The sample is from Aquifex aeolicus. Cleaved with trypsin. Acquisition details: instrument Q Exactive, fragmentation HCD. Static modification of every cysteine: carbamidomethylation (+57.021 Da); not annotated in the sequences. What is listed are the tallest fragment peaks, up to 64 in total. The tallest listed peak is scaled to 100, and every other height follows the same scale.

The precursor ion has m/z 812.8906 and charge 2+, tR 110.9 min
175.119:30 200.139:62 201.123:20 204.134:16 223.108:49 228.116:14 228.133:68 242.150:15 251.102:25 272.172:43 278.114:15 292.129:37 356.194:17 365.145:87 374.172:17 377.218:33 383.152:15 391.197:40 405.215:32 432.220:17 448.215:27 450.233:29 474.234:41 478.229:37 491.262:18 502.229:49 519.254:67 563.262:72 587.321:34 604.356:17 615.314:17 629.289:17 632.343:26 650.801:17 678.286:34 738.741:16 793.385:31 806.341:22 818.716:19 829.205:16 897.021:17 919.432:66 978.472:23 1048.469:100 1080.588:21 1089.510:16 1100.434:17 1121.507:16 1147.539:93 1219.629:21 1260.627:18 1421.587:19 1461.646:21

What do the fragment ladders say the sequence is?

Precursor m/z = 812.8906, charge = 2+, neutral mass = 1623.767 Da.

y series from the C-terminal end, starting value H2O + H+ (19.018):
y1 175.119: +156.101 = R
y(n) 432.220: +257.101 = tentatively A + W, or C(+57.02) + P, or E + Q, order unknown
y(n) 563.262: +131.042 = M
y(n) 678.286: +115.024 = D
y(n) 806.341: +128.055 = Q
y(n) 919.432: +113.091 = L/I
y(n) 1048.469: +129.037 = E
y(n) 1147.539: +99.070 = V
y(n) 1260.627: +113.088 = L/I
Mass difference, last y ion to MH+: 364.15 = residues left unassigned

b series | from N-terminus | start H+ (1.007):
b2 251.102: +250.095 = tentatively S + Y, order unknown
b3 365.145: +114.043 = N
b4 478.229: +113.084 = L/I

Partial sequence: {250.095}NLVELQDM{257.101}R. I and L are not distinguished.

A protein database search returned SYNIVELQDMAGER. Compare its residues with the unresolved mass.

Gap 250.095 -> SY (250.095)
Gap 257.101 -> AGE (257.101)
The peptide's calculated mass is 1623.756 Da.

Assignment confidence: very likely
Matched peaks: y(1) +R (175.119); y(4) +AGE (432.220); y(5) +M (563.262); y(6) +D (678.286); y(7) +Q (806.341); y(8) +L (919.432); y(9) +E (1048.469); y(10) +V (1147.539); y(11) +I (1260.627); b(2) +SY (251.102); b(3) +N (365.145); b(4) +I (478.229); a(2) (223.108); a(4) (450.233); int. YNI (391.197)